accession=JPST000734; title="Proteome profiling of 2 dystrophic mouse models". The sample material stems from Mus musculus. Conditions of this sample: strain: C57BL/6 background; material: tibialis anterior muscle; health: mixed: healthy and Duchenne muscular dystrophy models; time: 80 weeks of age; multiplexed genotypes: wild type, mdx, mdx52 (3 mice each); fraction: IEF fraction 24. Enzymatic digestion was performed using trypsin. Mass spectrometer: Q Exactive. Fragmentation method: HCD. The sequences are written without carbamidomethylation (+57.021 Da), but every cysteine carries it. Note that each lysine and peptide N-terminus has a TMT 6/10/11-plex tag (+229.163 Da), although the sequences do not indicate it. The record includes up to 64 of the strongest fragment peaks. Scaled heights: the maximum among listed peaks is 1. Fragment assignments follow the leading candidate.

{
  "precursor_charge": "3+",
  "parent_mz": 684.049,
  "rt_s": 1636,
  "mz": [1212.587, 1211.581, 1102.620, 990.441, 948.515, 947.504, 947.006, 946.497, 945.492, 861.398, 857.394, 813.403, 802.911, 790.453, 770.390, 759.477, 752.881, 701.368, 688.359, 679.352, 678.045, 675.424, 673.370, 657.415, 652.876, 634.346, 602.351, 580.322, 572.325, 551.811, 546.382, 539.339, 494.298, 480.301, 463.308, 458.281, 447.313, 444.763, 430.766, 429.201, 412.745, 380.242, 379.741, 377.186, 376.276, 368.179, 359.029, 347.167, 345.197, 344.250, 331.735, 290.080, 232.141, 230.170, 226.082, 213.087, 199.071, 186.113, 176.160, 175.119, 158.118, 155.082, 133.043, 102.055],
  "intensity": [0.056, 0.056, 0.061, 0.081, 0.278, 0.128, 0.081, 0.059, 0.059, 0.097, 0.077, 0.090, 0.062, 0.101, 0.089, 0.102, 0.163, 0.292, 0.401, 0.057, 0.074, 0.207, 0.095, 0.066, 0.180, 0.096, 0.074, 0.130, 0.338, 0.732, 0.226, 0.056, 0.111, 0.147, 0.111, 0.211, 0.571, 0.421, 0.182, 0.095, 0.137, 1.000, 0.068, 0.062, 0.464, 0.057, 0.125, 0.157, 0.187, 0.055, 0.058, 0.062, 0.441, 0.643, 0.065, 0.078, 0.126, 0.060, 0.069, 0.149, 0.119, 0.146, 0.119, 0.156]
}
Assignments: 376.276 is y1 +K; 447.313 is y2 +A; 546.382 is y3 +V; 675.424 is y4 +E; 790.453 is y5 +D; 948.515 is y7 +GT; 759.477 is b3 +KGD; 380.242 is b3++; 444.763 is b4++ +E; 494.298 is b5++ +V; 1102.620 is b6 +D; 551.811 is b6++; 580.322 is b7++ +G; 688.359 is b9++ +TD; 752.881 is b10++ +E; 657.415 is y4-H2O; 679.352 is b9-H2O++; 678.045 is precursor-H2O+++; 102.055 is immonium E; 230.170 is cleaved tag
Matches:
1. KGDEVDGTDEVAK, probability 99%
Monoisotopic mass: 2049.1198 Da
Intensity explained: 54%
Bonds covered: 10 of 12
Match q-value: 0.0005
Organism: Mus musculus
Measured neutral mass: 2049.125 Da
Order taken from the database: K1-D3